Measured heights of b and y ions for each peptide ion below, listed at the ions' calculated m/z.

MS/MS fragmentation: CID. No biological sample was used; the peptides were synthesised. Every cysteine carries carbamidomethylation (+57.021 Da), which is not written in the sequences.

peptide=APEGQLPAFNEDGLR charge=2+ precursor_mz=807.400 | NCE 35
1018.4952 / 100.0 [y9]
596.3038 / 22.1 [b6]
1131.5793 / 15.6 [y10]
771.8810 / 8.5 [y14^2]
345.2245 / 7.7 [y3]
1269.5746 / 6.0 [b12]
703.3369 / 5.9 [y6]
483.2198 / 5.7 [b5]
850.4053 / 5.1 [y7]
1316.6593 / 4.8 [y12]
921.4424 / 3.4 [y8]
911.4622 / 2.8 [b9]
764.3937 / 2.6 [b8]
460.2514 / 2.4 [y4]
509.7513 / 2.0 [y9^2]
589.2940 / 1.9 [y5]
298.1397 / 1.7 [b3]
1445.7019 / 1.5 [y13]
1259.6378 / 1.5 [y11]
693.3566 / 1.5 [b7]
1154.5476 / 1.3 [b11]
630.3226 / 1.2 [y11^2]
566.2933 / 1.1 [y10^2]
355.1612 / 1.0 [b4]
1439.6802 / 1.0 [b14]
1025.5051 / 1.0 [b10]
658.8333 / 1.0 [y12^2]
723.3546 / 0.9 [y13^2]
288.2030 / 0.3 [y2]
1326.5961 / 0.2 [b13]
461.2249 / 0.2 [y8^2]
425.7063 / 0.1 [y7^2]
1542.7546 / 0.1 [y14]

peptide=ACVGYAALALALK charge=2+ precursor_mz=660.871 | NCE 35
990.5077 / 100.0 [b10]
990.5983 / 100.0 [y10]
1089.6666 / 57.8 [y11]
770.5134 / 47.7 [y8]
331.1435 / 29.7 [b3]
331.2340 / 29.7 [y3]
699.4763 / 27.6 [y7]
628.4392 / 23.4 [y6]
625.3523 / 22.4 [y12^2]
622.2654 / 21.9 [b6]
933.5768 / 21.6 [y9]
551.2283 / 19.5 [b5]
515.3552 / 18.8 [y5]
444.3181 / 18.0 [y4]
877.4236 / 14.8 [b9]
1061.5448 / 14.7 [b11]
806.3865 / 14.2 [b8]
1174.6289 / 13.5 [b12]
232.0750 / 13.4 [b2]
693.3025 / 8.8 [b7]
260.1969 / 8.4 [y2]
388.1649 / 5.6 [b4]
545.3370 / 4.3 [y11^2]
467.2920 / 1.6 [y9^2]
350.2418 / 1.1 [y7^2]

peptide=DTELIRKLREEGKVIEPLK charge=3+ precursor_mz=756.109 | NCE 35
955.5389 / 100.0 [b16^2]
1060.6073 / 34.6 [b18^2]
698.4447 / 26.0 [y6]
856.4887 / 22.1 [b7]
728.3937 / 18.2 [b6]
357.2496 / 12.4 [y3]
692.3832 / 12.2 [b11^2]
891.0176 / 9.1 [b15^2]
1004.0653 / 7.0 [b17^2]
1012.6037 / 6.3 [y9]
627.8619 / 6.1 [b10^2]
883.5612 / 6.0 [y8]
848.0174 / 5.8 [y14^2]
784.9414 / 4.9 [b13^2]
720.8939 / 4.8 [b12^2]
826.5397 / 3.4 [y7]
563.3406 / 3.2 [b9^2]
599.3763 / 2.6 [y5]
705.9194 / 2.4 [y12^2]
649.3774 / 2.3 [y11^2]
1025.6228 / 1.9 [y17^2]
969.5728 / 1.8 [b8]
961.1015 / 1.8 [y16^2]
904.5594 / 1.6 [y15^2]
572.2926 / 1.5 [b5]
1141.6464 / 1.4 [y10]
260.1969 / 1.3 [y2]
459.2086 / 1.3 [b4]
486.2922 / 1.2 [y4]
485.2900 / 1.1 [b8^2]
571.3268 / 0.9 [y10^2]
346.1245 / 0.8 [b3]
1254.7164 / 0.7 [b10]
442.2842 / 0.6 [y8^2]
1125.6738 / 0.5 [b9]
1383.7590 / 0.4 [b11]
1076.1466 / 0.4 [y18^2]
300.1918 / 0.2 [y5^2]
1297.7474 / 0.2 [y11]
217.0819 / 0.1 [b2]
1440.7805 / 0.1 [b12]
1538.9265 / 0.1 [y13]
1695.0276 / 0.1 [y14]